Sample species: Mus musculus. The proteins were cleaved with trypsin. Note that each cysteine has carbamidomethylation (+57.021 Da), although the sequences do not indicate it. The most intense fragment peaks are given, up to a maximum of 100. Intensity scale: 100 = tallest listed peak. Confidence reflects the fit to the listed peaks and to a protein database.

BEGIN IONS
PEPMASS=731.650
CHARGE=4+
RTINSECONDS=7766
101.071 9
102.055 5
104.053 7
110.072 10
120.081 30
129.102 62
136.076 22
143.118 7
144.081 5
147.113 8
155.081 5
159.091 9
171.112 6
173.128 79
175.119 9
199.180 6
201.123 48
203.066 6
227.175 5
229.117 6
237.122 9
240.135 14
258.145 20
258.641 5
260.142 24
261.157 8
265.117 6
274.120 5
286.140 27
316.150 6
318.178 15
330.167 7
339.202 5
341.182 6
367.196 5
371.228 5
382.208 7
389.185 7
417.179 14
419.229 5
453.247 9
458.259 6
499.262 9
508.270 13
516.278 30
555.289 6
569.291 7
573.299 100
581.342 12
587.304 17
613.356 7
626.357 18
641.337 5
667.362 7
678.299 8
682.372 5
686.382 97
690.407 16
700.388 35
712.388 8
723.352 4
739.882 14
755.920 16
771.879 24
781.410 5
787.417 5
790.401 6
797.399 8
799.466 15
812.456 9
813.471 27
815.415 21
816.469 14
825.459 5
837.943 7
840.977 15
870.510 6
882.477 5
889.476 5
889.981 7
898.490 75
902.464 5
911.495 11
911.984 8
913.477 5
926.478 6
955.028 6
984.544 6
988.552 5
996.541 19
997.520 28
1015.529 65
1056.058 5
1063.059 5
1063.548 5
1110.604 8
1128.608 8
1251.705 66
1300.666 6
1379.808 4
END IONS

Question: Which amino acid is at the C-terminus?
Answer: That is lysine (K).

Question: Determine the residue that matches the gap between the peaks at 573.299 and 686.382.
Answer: The residue matching the gap of 113.083 is leucine or isoleucine (L/I), residue mass 113.084.

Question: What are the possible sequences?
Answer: TVEKEILSDIN(+0.98)GIMKPGLNAILGPTGGGK (99%)

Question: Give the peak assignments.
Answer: 147.113 y1 +K; 261.157 y3 +GG; 318.178 y4 +G; 419.229 y5 +T; 516.278 y6 +P; 258.641 y6++; 573.299 y7 +G; 686.382 y8 +L; 799.466 y9 +I; 870.510 y10 +A; 984.544 y11 +N; 1251.705 y14 +PGL; 626.357 y14++; 1379.808 y15 +K; 690.407 y15++; 755.920 y16++ +M; 812.456 y17++ +I; 840.977 y18++ +G; 898.490 y19++ +N(+0.98); 955.028 y20++ +I; 1056.058 y22++ +SD; 201.123 b2 +TV; 330.167 b3 +E; 458.259 b4 +K; 587.304 b5 +E; 700.388 b6 +I; 813.471 b7 +L; 1015.529 b9 +SD; 508.270 b9++; 1128.608 b10 +I; 1300.666 b12 +N(+0.98)G; 1063.059 b20++; 129.102 y1-H2O; 555.289 y7-H2O; 889.476 y19-H2O++; 889.981 y19-NH3++; 569.291 b5-H2O; 682.372 b6-H2O; 997.520 b9-H2O; 499.262 b9-H2O++; 1110.604 b10-H2O; 173.128 a2; 143.118 internal GI-CO; 155.081 internal PG; 171.112 internal GI; 199.180 internal IL-CO; 203.066 internal SD; 227.175 internal IL; 229.117 internal VE; 240.135 internal EK-H2O; 258.145 internal EK; 260.142 internal MK; 286.140 internal IN(+0.98)G; 316.150 internal LSD; 371.228 internal KEI; 382.208 internal PGLN; 417.179 internal N(+0.98)GIM; 453.247 internal PGLNA; 102.055 immonium E; 104.053 immonium M

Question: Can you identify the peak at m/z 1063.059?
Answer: m/z 1063.059 is b20++: the first 20 residues (TVEKEILSDINGIMKPGLNA), charge 2+.

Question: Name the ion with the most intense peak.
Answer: The ion y7 accounts for m/z 573.299: the last 7 residues (GPTGGGK), charge 1+.

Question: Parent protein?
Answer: Broad substrate specificity ATP-binding cassette transporter ABCG2 (Abcg2, Q7TMS5), residues 57 to 85.